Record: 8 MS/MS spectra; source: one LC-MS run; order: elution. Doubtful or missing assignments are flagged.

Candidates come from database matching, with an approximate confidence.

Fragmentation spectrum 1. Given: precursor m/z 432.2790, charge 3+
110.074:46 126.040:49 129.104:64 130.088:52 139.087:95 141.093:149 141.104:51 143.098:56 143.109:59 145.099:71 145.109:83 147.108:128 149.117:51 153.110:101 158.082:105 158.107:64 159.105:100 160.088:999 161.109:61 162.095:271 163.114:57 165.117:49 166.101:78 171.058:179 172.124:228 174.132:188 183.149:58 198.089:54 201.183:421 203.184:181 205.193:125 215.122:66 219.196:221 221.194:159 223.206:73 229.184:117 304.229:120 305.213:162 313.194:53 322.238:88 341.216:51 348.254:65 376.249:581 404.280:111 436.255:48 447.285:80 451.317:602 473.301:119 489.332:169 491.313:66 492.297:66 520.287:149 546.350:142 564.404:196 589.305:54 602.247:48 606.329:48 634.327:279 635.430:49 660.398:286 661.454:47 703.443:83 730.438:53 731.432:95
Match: (itraq8)-AIGNALK(itraq8)
Confidence: probable
Molecular formula: C44[13C]14H103N15[15N]2O15; Error: -6.0 ppm; Source protein: ATP synthase peripheral stalk subunit d, mitochondrial (Atp5pd, Q9DCX2); Protein's organism: Mus musculus; Measured neutral mass: 1293.815 Da; Stretches of unproven order: none
Peak assignments: 451.317 y1, 564.404 y2, 635.430 y3, 376.249 b1, 489.332 b2, 546.350 b3, 660.398 b4, 731.432 b5, 348.254 a1, 305.213 whole tag

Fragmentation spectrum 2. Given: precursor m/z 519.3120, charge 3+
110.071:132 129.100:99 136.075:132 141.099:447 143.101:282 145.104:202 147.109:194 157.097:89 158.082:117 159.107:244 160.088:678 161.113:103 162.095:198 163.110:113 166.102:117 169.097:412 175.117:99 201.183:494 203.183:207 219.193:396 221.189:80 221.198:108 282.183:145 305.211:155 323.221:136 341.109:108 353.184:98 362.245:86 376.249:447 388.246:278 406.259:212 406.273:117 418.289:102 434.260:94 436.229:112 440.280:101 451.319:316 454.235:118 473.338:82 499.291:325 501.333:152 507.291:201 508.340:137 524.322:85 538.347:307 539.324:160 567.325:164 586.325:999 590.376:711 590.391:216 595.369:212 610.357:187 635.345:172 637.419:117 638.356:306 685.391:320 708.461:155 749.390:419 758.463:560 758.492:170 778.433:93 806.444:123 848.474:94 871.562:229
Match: (itraq8)-AMQNVLSGK(itraq8)
Confidence: probable
Molecular formula: C53[13C]14H118N18[15N]2O19S; Error: +8.2 ppm; Source protein: NADH dehydrogenase [ubiquinone] 1 alpha subcomplex subunit 2 (Ndufa2, Q9CQ75); Protein's organism: Mus musculus; Measured neutral mass: 1554.914 Da; Stretches of unproven order: none
Peak assignments: 451.319 y1, 508.340 y2, 595.369 y3, 708.461 y4, 376.249 b1, 507.291 b2, 635.345 b3, 749.390 b4, 848.474 b5, 305.211 whole tag

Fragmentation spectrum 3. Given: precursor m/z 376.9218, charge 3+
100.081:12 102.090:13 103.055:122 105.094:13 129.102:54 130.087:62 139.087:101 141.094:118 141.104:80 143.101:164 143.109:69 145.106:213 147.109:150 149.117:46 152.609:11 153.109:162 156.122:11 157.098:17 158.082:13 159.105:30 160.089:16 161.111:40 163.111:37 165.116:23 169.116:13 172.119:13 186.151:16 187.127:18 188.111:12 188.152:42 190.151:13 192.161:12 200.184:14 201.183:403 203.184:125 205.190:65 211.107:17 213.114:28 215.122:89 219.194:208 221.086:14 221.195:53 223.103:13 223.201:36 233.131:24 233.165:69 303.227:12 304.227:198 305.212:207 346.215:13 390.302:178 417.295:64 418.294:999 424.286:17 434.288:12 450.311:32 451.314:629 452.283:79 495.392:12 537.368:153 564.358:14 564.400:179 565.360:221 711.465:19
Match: no peptide assigned
Measured neutral mass: 1127.744 Da

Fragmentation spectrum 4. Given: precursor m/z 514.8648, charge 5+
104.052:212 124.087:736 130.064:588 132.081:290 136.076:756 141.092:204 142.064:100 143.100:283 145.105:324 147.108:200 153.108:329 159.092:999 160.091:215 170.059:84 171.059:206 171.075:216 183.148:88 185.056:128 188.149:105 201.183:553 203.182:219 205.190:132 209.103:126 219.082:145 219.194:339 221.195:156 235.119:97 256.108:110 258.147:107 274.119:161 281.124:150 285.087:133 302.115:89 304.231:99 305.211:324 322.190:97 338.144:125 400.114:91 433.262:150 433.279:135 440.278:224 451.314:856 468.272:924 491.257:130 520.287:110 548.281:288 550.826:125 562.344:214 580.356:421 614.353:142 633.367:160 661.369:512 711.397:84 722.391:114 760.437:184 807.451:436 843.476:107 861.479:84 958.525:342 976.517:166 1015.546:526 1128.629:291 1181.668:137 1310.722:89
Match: none found
Measured neutral mass: 2569.288 Da

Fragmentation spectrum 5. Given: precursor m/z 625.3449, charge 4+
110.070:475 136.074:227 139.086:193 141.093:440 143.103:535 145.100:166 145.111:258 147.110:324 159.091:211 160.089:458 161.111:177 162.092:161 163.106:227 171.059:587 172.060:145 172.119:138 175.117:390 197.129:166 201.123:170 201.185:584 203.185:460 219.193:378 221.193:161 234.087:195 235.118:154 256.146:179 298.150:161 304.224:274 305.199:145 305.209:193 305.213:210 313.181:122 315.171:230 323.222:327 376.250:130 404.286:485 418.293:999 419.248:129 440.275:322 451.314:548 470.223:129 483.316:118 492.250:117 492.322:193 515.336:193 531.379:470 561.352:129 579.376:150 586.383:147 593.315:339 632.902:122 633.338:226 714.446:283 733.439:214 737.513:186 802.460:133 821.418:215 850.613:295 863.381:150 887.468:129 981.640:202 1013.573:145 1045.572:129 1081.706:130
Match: (itraq8)-LLSDQTQLK(itraq8)DDVDMLR
Confidence: favoured
Measured neutral mass: 2497.350 Da
Peak assignments: 175.117 y1, 419.248 y3, 633.338 y5, 863.381 y7, 418.293 b1, 531.379 b2, 733.439 b4, 305.213 whole tag

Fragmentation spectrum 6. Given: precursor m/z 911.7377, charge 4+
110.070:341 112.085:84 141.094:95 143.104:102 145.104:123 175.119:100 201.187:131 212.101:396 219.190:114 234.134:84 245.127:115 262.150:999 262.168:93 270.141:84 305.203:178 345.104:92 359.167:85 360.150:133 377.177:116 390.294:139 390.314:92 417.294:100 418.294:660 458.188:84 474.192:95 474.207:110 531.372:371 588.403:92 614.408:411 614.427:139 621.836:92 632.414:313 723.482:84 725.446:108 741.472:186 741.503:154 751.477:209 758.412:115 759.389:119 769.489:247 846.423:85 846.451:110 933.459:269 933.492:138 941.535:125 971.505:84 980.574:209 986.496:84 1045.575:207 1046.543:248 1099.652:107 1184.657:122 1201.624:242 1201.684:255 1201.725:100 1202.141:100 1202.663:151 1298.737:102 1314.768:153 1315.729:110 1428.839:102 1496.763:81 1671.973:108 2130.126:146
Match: none found
Measured neutral mass: 3642.922 Da

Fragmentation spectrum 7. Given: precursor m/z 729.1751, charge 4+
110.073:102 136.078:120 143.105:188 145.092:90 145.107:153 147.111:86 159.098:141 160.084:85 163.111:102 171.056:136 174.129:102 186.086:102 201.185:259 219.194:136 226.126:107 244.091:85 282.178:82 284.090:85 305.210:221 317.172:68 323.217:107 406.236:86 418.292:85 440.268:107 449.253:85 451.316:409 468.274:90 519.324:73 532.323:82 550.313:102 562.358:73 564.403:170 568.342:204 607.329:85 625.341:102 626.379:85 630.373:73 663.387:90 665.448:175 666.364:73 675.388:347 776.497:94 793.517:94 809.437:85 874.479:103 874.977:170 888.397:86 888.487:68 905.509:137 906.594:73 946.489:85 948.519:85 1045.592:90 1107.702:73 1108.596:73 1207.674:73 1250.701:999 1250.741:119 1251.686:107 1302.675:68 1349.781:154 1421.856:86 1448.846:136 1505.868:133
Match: unidentified
Measured neutral mass: 2912.671 Da

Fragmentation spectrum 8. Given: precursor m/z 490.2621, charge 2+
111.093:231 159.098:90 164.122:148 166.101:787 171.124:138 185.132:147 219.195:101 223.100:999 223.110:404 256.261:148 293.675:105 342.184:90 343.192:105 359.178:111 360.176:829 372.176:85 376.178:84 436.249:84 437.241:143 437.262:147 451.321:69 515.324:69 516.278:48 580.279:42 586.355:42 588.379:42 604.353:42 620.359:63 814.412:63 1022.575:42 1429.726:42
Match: unknown
Measured neutral mass: 978.510 Da

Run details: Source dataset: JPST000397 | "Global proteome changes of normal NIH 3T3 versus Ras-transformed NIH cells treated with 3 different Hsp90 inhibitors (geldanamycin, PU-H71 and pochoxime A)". Species sampled: Mus musculus. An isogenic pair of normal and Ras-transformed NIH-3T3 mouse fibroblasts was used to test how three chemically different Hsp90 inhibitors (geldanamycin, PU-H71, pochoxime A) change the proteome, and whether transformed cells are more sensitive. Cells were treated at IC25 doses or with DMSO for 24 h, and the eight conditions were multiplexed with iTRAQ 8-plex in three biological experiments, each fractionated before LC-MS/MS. The sample: material: cultured fibroblast cells; time: 24 h treatment; medium: DMEM with 10% fetal bovine serum; mixed in run: normal NIH-3T3 and Ras-transformed NIH-3T3 cells treated with vehicle (DMSO), geldanamycin, PU-H71 or pochoxime A. The proteins had been digested by trypsin. Data acquired on TripleTOF 5600.